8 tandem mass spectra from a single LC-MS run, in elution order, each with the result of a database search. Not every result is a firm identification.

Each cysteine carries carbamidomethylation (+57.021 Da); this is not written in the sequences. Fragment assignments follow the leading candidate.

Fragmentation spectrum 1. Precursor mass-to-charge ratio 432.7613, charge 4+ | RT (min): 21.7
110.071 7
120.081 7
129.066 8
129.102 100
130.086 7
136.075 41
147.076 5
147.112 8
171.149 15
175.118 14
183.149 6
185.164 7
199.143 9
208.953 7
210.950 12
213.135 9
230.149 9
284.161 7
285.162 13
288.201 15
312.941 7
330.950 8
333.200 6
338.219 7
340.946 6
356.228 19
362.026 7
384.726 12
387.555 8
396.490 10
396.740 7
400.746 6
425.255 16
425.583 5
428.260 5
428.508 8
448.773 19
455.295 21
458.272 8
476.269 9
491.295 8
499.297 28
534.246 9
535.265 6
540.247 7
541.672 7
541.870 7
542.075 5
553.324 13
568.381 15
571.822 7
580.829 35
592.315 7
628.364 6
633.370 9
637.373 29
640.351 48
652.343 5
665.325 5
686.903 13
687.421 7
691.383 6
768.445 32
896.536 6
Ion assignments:
* 175.118 = y1
* 288.201 = y2
* 213.135 = y3²⁺
* 553.324 = y5
* 640.351 = y6
* 768.445 = y7
* 384.726 = y7²⁺
* 896.536 = y8
* 448.773 = y8²⁺
* 499.297 = y9²⁺
* 333.200 = y9³⁺
* 580.829 = y10²⁺
* 387.555 = y10³⁺
* 637.373 = y11²⁺
* 686.903 = y12²⁺
* 458.272 = y12³⁺
* 491.295 = y13³⁺
* 400.746 = y14⁴⁺
* 129.066 = b2
* 356.228 = b4
* 455.295 = b5
* 568.381 = b6
* 571.822 = y10-H2O²⁺
* 628.364 = y11-H2O²⁺
* 120.081 = b3-H2O²⁺
* 338.219 = b4-H2O
* 428.260 = prec-H2O⁴⁺
* 428.508 = prec-NH3⁴⁺
* 171.149 = VV-CO internal
* 199.143 = VV internal
* 230.149 = TK internal
* 110.071 = Imm-H
* 136.075 = Imm-Y
Best match: GAKVVLYTKKSGAHLR
Reliability: 99%
Source protein: Cartilage acidic protein 1 (CRTAC1, Q9NQ79)

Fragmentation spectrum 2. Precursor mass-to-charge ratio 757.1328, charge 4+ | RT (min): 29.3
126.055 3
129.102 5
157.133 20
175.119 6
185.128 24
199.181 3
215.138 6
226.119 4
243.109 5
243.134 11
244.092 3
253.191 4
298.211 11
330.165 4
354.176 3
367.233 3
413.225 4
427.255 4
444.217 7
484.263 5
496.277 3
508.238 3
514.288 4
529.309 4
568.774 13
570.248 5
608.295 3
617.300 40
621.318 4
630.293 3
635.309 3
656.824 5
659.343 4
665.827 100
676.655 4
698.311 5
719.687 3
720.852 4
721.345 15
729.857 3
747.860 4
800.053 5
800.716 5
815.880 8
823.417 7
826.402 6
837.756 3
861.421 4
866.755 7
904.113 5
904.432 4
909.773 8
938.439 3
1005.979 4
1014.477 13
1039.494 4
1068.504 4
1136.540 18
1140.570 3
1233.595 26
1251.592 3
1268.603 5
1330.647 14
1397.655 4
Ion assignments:
* 175.119 = y1
* 413.225 = y3
* 484.263 = y4
* 621.318 = y5
* 823.417 = y7
* 938.439 = y8
* 1039.494 = y9
* 1136.540 = y10
* 568.774 = y10²⁺
* 1233.595 = y11
* 617.300 = y11²⁺
* 1330.647 = y12
* 665.827 = y12²⁺
* 444.217 = y12³⁺
* 729.857 = y13²⁺
* 815.880 = y15²⁺
* 1014.477 = y19²⁺
* 676.655 = y19³⁺
* 800.053 = y22³⁺
* 866.755 = y24³⁺
* 909.773 = y25³⁺
* 185.128 = b2
* 298.211 = b3
* 427.255 = b4
* 514.288 = b5
* 608.295 = y11-H2O²⁺
* 656.824 = y12-H2O²⁺
* 720.852 = y13-H2O²⁺
* 721.345 = y13-NH3²⁺
* 496.277 = b5-H2O
* 157.133 = a2
* 215.138 = IE-CO internal
* 226.119 = PQ internal
* 243.109 = NQ internal
* 243.134 = IE internal
* 244.092 = DQ internal
* 330.165 = IES internal
* 508.238 = PPPTD internal
* 570.248 = PQTAGD internal
Best match: ALIESLNQKPQTAGDQPPPTDTTHATHR selected as M+1
Reliability: 90%
Source protein: DnaJ homolog subfamily B member 12 (DNAJB12, Q9NXW2)

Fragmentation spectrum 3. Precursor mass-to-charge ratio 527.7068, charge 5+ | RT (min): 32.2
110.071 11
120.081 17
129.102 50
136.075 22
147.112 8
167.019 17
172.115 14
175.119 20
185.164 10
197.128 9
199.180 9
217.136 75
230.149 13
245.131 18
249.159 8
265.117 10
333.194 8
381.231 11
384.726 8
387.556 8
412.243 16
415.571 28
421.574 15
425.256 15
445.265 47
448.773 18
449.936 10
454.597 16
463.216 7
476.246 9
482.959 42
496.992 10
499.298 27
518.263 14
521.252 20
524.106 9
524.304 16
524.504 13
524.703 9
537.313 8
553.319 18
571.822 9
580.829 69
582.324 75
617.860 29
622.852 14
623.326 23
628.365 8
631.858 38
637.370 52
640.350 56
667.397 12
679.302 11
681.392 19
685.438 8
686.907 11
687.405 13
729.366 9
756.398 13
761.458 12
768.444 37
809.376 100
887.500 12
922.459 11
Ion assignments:
* 175.119 = y1
* 425.256 = y3
* 553.319 = y5
* 640.350 = y6
* 768.444 = y7
* 384.726 = y7²⁺
* 448.773 = y8²⁺
* 499.298 = y9²⁺
* 580.829 = y10²⁺
* 387.556 = y10³⁺
* 637.370 = y11²⁺
* 686.907 = y12²⁺
* 582.324 = b11²⁺
* 631.858 = b12²⁺
* 421.574 = b12³⁺
* 681.392 = b13²⁺
* 454.597 = b13³⁺
* 623.326 = y6-NH3
* 571.822 = y10-H2O²⁺
* 628.365 = y11-H2O²⁺
* 622.852 = b12-H2O²⁺
* 524.106 = prec-H2O⁵⁺
* 524.304 = prec-NH3⁵⁺
* 230.149 = TK internal
* 265.117 = YT internal
* 110.071 = Imm-H
* 120.081 = Imm-F
* 136.075 = Imm-Y
* 524.504 = prec-NH3⁵⁺ isotope
* 524.703 = prec-NH3⁵⁺ 2nd isotope
* 687.405 = y12²⁺ isotope
Best match: TRFGAFARGAKVVLYTKKSGAHLR
Reliability: 90%
Source protein: Cartilage acidic protein 1 (CRTAC1, Q9NQ79)

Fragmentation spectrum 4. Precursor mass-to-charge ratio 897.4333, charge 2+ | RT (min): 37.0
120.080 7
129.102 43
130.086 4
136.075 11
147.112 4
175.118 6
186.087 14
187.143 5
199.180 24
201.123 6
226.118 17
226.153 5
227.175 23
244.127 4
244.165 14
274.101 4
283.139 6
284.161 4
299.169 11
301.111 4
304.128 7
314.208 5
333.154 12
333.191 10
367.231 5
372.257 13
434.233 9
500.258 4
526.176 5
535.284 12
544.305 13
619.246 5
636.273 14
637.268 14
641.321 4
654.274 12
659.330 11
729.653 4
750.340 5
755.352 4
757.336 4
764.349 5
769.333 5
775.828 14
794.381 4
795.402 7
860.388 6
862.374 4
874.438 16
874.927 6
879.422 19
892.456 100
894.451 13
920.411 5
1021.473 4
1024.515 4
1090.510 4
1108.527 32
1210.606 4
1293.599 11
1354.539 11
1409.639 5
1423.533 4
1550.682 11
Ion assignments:
* 147.112 = y1
* 333.191 = y2
* 434.233 = y3
* 535.284 = y4
* 795.402 = y6
* 892.456 = y7
* 1108.527 = y9
* 227.175 = b2
* 314.208 = b3
* 129.102 = y1-H2O
* 130.086 = y1-NH3
* 874.438 = y7-H2O
* 1090.510 = y9-H2O
* 1550.682 = y14-NH3
* 775.828 = y14-NH3²⁺
* 367.231 = b4-H2O
* 755.352 = b8-H2O
* 199.180 = a2
* 201.123 = LS internal
* 274.101 = SAD internal
* 136.075 = Imm-Y
Best match: LLSADGQ[Deamidated]SEPPYTTWK
Reliability: 65%
Not ruled out: LLSADGQSEPPYTTWK selected as M+1 (confidence 35%)
Deamidation and a 13C precursor both add about 1 Da.
Source protein: Nocturnin (NOCT, Q9UK39)

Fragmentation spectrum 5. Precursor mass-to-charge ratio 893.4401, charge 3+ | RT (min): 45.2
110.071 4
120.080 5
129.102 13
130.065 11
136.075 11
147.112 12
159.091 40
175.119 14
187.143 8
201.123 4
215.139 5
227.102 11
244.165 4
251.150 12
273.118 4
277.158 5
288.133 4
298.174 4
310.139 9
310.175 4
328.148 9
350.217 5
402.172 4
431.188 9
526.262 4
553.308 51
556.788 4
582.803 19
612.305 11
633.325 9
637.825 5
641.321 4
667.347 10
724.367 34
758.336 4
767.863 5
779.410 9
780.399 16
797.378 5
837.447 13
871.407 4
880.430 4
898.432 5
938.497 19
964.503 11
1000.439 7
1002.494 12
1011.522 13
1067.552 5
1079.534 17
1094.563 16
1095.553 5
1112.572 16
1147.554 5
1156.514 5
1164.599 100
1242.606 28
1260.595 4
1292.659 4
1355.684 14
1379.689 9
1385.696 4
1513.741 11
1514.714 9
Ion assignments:
* 175.119 = y1
* 553.308 = y5
* 277.158 = y5²⁺
* 667.347 = y6
* 724.367 = y7
* 837.447 = y8
* 938.497 = y9
* 1067.552 = y10
* 1164.599 = y11
* 582.803 = y11²⁺
* 1292.659 = y12
* 1379.689 = y13
* 251.150 = b2
* 350.217 = b3
* 898.432 = b8
* 1011.522 = b9
* 1112.572 = b10
* 556.788 = b10²⁺
* 1513.741 = b13
* 637.825 = y12-H2O²⁺
* 880.430 = b8-H2O
* 1094.563 = b10-H2O
* 1095.553 = b10-NH3
* 641.321 = b11-NH3²⁺
* 187.143 = TL-CO internal
* 215.139 = TL internal
* 227.102 = PE internal
* 288.133 = TW internal
* 310.139 = PET-H2O internal
* 328.148 = PET internal
* 110.071 = Imm-H
* 120.080 = Imm-F
* 159.091 = Imm-W
Best match: LHVFDANTLTWSQPETLGNPPSPR selected as M+1
Reliability: 85%
Not ruled out: LHVFDANTLTWSQ[Deamidated]PETLGNPPSPR (confidence 5%)
Source protein: Rab9 effector protein with kelch motifs (RABEPK, Q7Z6M1)

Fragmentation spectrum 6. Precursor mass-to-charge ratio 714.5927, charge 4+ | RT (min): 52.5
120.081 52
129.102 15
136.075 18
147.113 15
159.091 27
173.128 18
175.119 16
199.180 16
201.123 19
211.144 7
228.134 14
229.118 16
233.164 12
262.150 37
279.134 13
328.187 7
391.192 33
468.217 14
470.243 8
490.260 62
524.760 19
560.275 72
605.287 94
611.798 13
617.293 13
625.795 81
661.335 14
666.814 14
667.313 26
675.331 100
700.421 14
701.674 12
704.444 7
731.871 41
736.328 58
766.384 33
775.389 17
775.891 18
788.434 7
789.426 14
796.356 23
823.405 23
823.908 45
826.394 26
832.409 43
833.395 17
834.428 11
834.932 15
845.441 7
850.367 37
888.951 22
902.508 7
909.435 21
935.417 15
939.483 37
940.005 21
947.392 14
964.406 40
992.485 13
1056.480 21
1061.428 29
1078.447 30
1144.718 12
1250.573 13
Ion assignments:
* 175.119 = y1
* 262.150 = y2
* 391.192 = y3
* 490.260 = y4
* 605.287 = y5
* 736.328 = y6
* 850.367 = y7
* 964.406 = y8
* 1078.447 = y9
* 935.417 = b7
* 468.217 = b7²⁺
* 524.760 = b8²⁺
* 560.275 = b9²⁺
* 1250.573 = b10
* 625.795 = b10²⁺
* 675.331 = b11²⁺
* 731.871 = b12²⁺
* 775.389 = b13²⁺
* 832.409 = b14²⁺
* 888.951 = b15²⁺
* 947.392 = y8-NH3
* 1061.428 = y9-NH3
* 666.814 = b11-NH3²⁺
* 766.384 = b13-H2O²⁺
* 823.405 = b14-H2O²⁺
* 173.128 = LS-CO internal
* 201.123 = LS internal
* 228.134 = NL internal
* 229.118 = VE internal
* 159.091 = Imm-W
* 667.313 = b11-NH3²⁺ isotope
* 775.891 = b13²⁺ isotope
* 823.908 = b14-H2O²⁺ isotope
Best match: WGDWRPHLAMVLSNLNNNMDVESR selected as M+1
Reliability: 90%
Source protein: Protein transport protein Sec16A (SEC16A, O15027)

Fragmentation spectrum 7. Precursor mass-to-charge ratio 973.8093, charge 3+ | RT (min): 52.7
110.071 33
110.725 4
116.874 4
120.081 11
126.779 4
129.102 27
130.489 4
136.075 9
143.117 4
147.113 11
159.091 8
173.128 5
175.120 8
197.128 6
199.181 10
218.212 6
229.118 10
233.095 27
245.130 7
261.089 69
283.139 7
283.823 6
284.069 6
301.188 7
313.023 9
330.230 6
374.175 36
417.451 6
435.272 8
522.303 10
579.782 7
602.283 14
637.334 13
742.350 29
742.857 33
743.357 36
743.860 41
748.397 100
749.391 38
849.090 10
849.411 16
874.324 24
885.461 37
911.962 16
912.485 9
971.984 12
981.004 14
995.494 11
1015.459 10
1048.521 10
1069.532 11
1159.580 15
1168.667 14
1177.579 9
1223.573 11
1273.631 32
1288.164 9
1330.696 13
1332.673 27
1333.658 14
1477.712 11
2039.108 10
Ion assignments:
* 175.120 = y1
* 522.303 = y4
* 748.397 = y6
* 885.461 = y7
* 1048.521 = y8
* 1332.673 = y11
* 911.962 = y15²⁺
* 1223.573 = y20²⁺
* 849.090 = y21³⁺
* 261.089 = b2
* 374.175 = b3
* 602.283 = b5
* 579.782 = y9-H2O²⁺
* 971.984 = y16-NH3²⁺
* 233.095 = a2
* 229.118 = VE internal
* 245.130 = PF internal
* 110.071 = Imm-H
* 120.081 = Imm-F
* 136.075 = Imm-Y
Best match: MEIVELEDHPFFVGVQYHPEFLSR selected as M+1
Reliability: 50%
Not ruled out: MEIVELEDHPFFVGVQ[Deamidated]YHPEFLSR (confidence 40%)
Deamidation and a 13C precursor both add about 1 Da.
Source protein: CTP synthase 1 (CTPS1, P17812)

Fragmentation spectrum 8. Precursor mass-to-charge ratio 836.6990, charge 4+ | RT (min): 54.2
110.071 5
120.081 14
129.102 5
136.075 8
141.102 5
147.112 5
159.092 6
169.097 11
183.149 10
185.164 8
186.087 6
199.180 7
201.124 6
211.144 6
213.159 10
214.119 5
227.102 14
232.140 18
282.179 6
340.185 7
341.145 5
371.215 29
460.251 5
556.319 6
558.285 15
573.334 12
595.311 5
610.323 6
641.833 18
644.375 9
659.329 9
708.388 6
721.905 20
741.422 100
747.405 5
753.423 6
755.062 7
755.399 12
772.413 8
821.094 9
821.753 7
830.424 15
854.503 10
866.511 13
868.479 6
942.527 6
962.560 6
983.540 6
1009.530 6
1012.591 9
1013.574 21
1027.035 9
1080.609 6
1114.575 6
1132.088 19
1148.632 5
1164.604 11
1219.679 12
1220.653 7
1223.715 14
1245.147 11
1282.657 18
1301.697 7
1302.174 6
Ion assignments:
* 232.140 = y2
* 460.251 = y4
* 573.334 = y5
* 644.375 = y6
* 741.422 = y7
* 371.215 = y7²⁺
* 854.503 = y8
* 983.540 = y9
* 1080.609 = y10
* 213.159 = b2
* 962.560 = b9
* 1148.632 = b10
* 1219.679 = b11
* 1132.088 = b20²⁺
* 755.062 = b20³⁺
* 1245.147 = b22²⁺
* 830.424 = b22³⁺
* 1301.697 = b23²⁺
* 185.164 = a2
* 141.102 = AP-CO internal
* 169.097 = AP internal
* 183.149 = IP-CO internal
* 201.124 = LS internal
* 211.144 = IP internal
* 227.102 = PE internal
* 282.179 = IPA internal
* 340.185 = PEI internal
* 341.145 = NPE internal
* 110.071 = Imm-H
* 120.081 = Imm-F
* 159.092 = Imm-W
* 755.399 = b20³⁺ isotope
Best match: VLLSLEHGLWAPNLHFHSPNPEIPALLDGR selected as M+1
Reliability: 90%
Source protein: Fatty acid synthase (FASN, P49327)

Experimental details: Organism: Homo sapiens. Proteins were cut into peptides with trypsin. The fragments were produced by HCD.